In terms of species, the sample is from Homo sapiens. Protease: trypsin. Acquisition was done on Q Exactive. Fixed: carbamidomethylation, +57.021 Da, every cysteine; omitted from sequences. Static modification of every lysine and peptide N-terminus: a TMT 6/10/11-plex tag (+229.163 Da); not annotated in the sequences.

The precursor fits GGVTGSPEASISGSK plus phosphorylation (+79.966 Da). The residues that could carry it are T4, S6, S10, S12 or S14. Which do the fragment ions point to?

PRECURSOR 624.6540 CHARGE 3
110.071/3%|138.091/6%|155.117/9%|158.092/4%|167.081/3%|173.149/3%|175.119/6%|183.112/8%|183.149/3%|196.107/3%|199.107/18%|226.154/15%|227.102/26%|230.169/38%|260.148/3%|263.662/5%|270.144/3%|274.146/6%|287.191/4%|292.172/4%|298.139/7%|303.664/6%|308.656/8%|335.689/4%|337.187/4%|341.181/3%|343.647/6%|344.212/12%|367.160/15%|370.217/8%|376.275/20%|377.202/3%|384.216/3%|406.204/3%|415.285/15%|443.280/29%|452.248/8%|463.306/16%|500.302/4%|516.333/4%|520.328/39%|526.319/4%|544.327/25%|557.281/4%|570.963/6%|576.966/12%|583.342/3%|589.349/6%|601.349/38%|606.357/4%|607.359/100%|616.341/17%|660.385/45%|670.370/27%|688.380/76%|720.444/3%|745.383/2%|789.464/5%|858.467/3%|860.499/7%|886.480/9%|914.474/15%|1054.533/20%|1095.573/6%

The modification is assigned to S10: GGVTGSPEAS[+79.9663]ISGSK. The fragment evidence, y4 at 607.359 and y5 at 720.444, agrees with S10 but not with S12. The ion evidence from b6 at 688.380 and b8 at 914.474 matches a modified S10 and not a modification on S6. y2 at 463.306, y3 at 520.328 and y4 at 607.359: consistent with S10, not with S14.

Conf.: 99%
Fragment assignments: 607.36 is y4 | 688.38 is b6 | 660.39 is a6 | 520.33 is y3 | 230.17 is whole tag | 601.35 is b5 | 443.28 is b3 | 670.37 is b6-18 | 227.10 is internal PE | 544.33 is b4 | 1054.53 is b10-98 | 376.28 is y1 | 199.11 is internal PE-28 | 463.31 is y2 | 914.47 is b8 | 415.29 is a3 | 344.21 is b2 | 886.48 is a8 | 860.50 is y7-98 | 298.14 is internal PEA | 589.35 is y4-18 | 789.46 is y6-98 | 526.32 is b4-18 | 516.33 is a4 | 287.19 is b1 | 720.44 is y5 | 583.34 is b5-18